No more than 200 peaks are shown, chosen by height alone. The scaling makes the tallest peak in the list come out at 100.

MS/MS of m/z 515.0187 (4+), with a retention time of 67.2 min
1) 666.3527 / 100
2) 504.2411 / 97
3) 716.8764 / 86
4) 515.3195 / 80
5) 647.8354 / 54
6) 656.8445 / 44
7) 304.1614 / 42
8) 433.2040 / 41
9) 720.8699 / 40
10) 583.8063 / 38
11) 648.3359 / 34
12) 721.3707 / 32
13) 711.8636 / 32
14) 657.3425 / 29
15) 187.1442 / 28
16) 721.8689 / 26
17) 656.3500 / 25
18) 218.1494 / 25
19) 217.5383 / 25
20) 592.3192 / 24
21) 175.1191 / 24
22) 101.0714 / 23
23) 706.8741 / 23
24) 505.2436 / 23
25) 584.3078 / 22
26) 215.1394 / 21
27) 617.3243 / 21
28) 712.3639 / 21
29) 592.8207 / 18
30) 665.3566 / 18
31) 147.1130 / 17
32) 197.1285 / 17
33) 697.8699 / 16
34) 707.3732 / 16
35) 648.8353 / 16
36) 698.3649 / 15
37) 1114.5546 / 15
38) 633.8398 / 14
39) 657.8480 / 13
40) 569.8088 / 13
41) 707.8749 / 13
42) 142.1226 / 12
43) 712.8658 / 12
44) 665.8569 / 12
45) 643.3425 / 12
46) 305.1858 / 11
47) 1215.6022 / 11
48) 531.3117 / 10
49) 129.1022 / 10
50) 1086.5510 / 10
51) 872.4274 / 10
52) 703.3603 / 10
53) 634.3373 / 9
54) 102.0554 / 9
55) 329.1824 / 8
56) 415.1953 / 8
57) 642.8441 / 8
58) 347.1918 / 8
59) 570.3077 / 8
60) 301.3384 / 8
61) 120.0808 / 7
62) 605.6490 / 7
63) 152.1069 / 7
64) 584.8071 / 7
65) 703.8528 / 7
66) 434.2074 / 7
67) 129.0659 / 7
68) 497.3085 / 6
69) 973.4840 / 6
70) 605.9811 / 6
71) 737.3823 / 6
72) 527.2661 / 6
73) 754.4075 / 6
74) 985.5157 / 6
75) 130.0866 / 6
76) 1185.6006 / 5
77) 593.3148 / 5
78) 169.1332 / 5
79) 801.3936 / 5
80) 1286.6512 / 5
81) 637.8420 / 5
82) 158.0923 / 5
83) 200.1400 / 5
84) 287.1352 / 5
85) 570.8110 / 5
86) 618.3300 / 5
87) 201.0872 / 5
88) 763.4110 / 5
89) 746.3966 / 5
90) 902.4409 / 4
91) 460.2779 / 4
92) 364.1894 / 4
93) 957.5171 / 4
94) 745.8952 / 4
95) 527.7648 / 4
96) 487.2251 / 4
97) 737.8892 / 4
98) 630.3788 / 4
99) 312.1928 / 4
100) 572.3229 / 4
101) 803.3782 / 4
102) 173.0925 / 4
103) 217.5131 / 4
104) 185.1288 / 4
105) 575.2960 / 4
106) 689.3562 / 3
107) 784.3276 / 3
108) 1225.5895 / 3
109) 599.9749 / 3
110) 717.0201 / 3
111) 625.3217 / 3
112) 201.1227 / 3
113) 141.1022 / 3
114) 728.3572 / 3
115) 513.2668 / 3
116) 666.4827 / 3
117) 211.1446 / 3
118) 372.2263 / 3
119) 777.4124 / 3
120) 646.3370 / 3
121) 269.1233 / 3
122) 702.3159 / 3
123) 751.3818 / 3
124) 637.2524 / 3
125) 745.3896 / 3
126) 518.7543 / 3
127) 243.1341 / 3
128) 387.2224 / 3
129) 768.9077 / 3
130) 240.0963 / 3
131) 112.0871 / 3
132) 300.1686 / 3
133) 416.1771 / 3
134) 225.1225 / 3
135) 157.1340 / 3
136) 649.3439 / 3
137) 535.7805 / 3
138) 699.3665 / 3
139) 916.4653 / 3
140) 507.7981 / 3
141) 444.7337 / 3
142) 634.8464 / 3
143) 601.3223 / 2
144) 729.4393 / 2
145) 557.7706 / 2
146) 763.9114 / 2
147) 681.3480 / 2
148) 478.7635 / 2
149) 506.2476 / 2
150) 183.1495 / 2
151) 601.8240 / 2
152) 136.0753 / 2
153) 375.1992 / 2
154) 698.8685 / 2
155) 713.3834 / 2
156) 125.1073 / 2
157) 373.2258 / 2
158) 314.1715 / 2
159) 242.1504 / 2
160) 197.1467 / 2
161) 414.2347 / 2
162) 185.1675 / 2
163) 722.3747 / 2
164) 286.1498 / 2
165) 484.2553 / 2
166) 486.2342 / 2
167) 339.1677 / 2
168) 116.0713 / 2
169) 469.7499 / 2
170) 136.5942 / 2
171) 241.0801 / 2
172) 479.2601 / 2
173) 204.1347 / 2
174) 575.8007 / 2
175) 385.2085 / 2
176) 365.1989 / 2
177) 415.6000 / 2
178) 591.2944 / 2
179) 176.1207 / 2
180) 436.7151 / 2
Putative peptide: ELNERWRSLQQLAEER
Reliability: 99%
Mods: none
Monoisotopic mass: 2056.0450 Da
Error: +0.3 ppm
Cleavages seen: 8 of 15
Protein: Spectrin alpha chain, non-erythrocytic 1 (Sptan1, P16546)
Protein positions: 1210-1225
Protein's organism: Mus musculus
Precursor neutral mass: 2056.046 Da
Order taken from the database: N3-Q10
Fragment annotation: 175.1191: y1, 304.1614: y2, 433.2040: y3, 504.2411: y4, 617.3243: y5, 745.3896: y6, 605.6490: y14+++, 643.3425: y15+++, 243.1341: b2, 656.8445: b10++, 720.8699: b11++, 777.4124: b12++, 158.0923: y1-NH3, 286.1498: y2-H2O, 287.1352: y2-NH3, 415.1953: y3-H2O, 416.1771: y3-NH3, 486.2342: y4-H2O, 728.3572: y6-NH3, 364.1894: y6-H2O++, 225.1225: b2-H2O, 339.1677: b3-H2O, 527.2661: b8-H2O++, 583.8063: b9-H2O++, 647.8354: b10-H2O++, 711.8636: b11-H2O++, 102.0554: a1, 215.1394: a2, 329.1824: a3, 314.1715: int LAE, 101.0714: imm. Q, 112.0871: imm. R-NH3, 176.1207: y1 isotope, 434.2074: y3 isotope, 505.2436: y4 isotope, 506.2476: y4 2nd isotope, 527.7648: b8-H2O++ isotope, 584.3078: b9-H2O++ isotope, 584.8071: b9-H2O++ 2nd isotope, 605.9811: y14+++ isotope, 618.3300: y5 isotope, 648.3359: b10-H2O++ isotope, 648.8353: b10-H2O++ 2nd isotope, 657.3425: b10++ isotope, 657.8480: b10++ 2nd isotope, 712.3639: b11-H2O++ isotope, 712.8658: b11-H2O++ 2nd isotope, 721.3707: b11++ isotope, 721.8689: b11++ 2nd isotope, 722.3747: b11++ 3rd isotope
Probably co-isolated: LTGMERDLVAIEAK [z=3] - 147.1130: y1, 218.1494: y2, 347.1918: y3, 460.2779: y4, 531.3117: y5, 630.3788: y6

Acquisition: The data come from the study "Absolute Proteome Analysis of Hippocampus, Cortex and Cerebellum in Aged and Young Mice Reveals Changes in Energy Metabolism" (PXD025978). Sampled organism(s): Mus musculus. Recorded for this sample: strain: C57BL/10J; extract: SDS lysate, MED FASP LysC and trypsin digest. Proteins were proteolysed with trypsin. Setup: Q Exactive HF, HCD.